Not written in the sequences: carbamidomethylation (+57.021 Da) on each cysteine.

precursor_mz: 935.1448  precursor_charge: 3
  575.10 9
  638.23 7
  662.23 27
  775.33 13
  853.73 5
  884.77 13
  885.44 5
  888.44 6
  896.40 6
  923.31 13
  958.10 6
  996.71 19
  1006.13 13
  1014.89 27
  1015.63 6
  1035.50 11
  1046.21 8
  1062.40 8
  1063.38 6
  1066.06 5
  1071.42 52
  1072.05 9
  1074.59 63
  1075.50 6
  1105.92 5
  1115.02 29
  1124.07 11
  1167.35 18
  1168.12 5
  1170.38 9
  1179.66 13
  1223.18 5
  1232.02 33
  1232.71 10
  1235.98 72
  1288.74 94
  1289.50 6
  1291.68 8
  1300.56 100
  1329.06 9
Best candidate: NILESVGVEANDERLEFLLSELEGK, 0.99
Formula: C122H199N31O44; Calculated monoisotopic mass: 2802.4287 Da; Intensity explained: 88%; Cleavages seen: 17 of 24; Measured neutral mass: 2802.413 Da; Order taken from the database: N1-I2, E9-A10, N11-E16
Marked peaks: b23++ 1300.56, y23++ 1288.74, b22++ 1235.98, y19++ 1074.59, b19++ 1071.42, y22++ 1232.02, b20++ or y20-H2O++ 1115.02, b18++ 1014.89, y6 662.23, y17++ 996.71, y21++ 1167.35, b16++ 884.77, b18-H2O++ 1006.13, b21++ 1179.66, y7 775.33, y9 1035.50, y20++ 1124.07, y5 575.10, b24++ 1329.06, b23-H2O++ 1291.68, y18++ 1046.21, b19-H2O++ 1062.40, b6-H2O 638.23, y15++ 896.40, y8 888.44, y22-H2O++ 1223.18, b20-H2O++ 1105.92

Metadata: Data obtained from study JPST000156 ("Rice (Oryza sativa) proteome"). The sample was sourced from Oryza sativa. Experimental condition: material: undifferentiated cultured cells; extract: tryptic digest; fraction: IEF fraction 1. For digestion, trypsin was used. Note that the instrument was LTQ Orbitrap. Fragments were measured at unit resolution, so match them within 0.5 m/z.